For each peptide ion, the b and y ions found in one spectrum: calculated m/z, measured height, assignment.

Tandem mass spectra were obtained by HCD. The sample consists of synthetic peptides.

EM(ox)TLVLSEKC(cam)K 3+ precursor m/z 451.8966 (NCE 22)
147.113	19	y1
218.123	8	y3++
277.085	30	b2
307.143	11	y2
326.160	127	y5++
382.702	436	y6++
432.236	614	y7++
435.238	10	y3
488.778	287	y8++
491.217	19	b4
539.302	999	y9++
564.281	12	y4
590.285	25	b5
612.820	51	y10++
651.313	120	y5
764.397	75	y6
863.466	37	y7

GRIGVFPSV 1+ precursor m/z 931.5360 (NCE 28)
214.130	168	b2
302.171	912	y3
327.214	130	b3
449.239	997	y4
483.304	304	b5
630.372	999	b6
718.413	271	y7
814.457	303	b8

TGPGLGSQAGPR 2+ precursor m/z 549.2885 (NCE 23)
159.076	28	b2
175.119	21	y1
256.129	13	b3
272.172	21	y2
313.151	44	b4
329.193	36	y3
400.230	17	y4
426.235	167	b5
470.254	999	y10++
483.256	19	b6
498.765	135	y11++
528.289	50	y5
615.321	56	y6
672.342	355	y7
698.347	18	b8
785.426	47	y8
842.448	31	y9
939.501	16	y10

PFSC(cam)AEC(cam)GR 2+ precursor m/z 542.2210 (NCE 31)
175.119	64	y1
232.140	20	y2
245.128	241	b2
332.160	83	b3
376.644	22	y6++
392.171	87	y3
493.695	87	y8++
521.214	96	y4
592.251	228	y5
752.281	289	y6
839.313	999	y7
986.382	526	y8

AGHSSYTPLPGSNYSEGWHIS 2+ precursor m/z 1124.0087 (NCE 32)
110.071	916	imm H
266.125	959	b3
353.157	329	b4
356.193	414	y3
440.189	489	b5
603.252	405	b6
704.300	760	b7
914.437	686	b9
1333.581	999	y12
1543.718	665	y14

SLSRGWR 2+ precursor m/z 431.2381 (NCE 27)
175.119	838	y1
201.123	999	b2
287.664	50	y4++
288.155	43	b3
331.180	195	y5++
361.198	61	y2
387.722	99	y6++
418.220	474	y3
444.257	186	b4
501.278	136	b5
661.353	79	y5
687.357	601	b6